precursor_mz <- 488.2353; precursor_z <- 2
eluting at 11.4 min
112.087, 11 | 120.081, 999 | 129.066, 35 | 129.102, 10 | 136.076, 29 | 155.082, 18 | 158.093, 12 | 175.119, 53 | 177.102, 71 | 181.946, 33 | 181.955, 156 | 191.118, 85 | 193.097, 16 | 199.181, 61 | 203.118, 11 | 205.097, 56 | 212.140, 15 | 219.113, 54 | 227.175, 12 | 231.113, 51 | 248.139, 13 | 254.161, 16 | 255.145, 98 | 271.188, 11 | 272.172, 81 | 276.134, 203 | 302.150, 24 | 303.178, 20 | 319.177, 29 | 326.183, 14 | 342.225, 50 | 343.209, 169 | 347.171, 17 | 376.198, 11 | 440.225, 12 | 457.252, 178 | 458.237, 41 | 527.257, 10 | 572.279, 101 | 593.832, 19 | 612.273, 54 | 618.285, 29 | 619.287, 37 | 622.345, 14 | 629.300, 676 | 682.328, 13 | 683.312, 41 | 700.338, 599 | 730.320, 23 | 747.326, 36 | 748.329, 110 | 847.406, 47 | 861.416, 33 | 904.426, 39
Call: AGFAGNDAPR
Estimated probability: 0.90
Mods: none | Theoretical neutral mass: 974.4570 Da | Error: -1.0 ppm | Observed mass: 974.456 Da | Stretches of unproven order: none
Ion assignments: immonium F 120.081, y6 629.300, y7 700.338, b3 276.134, y3 343.209, y5 572.279, y2-NH3 255.145, internal FA-CO 191.118, y2 272.172, internal GF-CO 177.102, internal GF 205.097, y6-NH3 612.273, internal FA 219.113, y1 175.119, y8 847.406, y7-NH3 683.312, y4 458.237, y9 904.426, b2 129.066, a4 319.177, b4 347.171, y2-H2O 254.161, y3-NH3 326.183, y7-H2O 682.328, a3 248.139, y4-H2O 440.225, y1-NH3 158.093, immonium R-NH3 112.087

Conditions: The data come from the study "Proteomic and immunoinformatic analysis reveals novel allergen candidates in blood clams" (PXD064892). The protein sample was treated with trypsin for digestion. What were the spectra measured on? Orbitrap Exploris 240.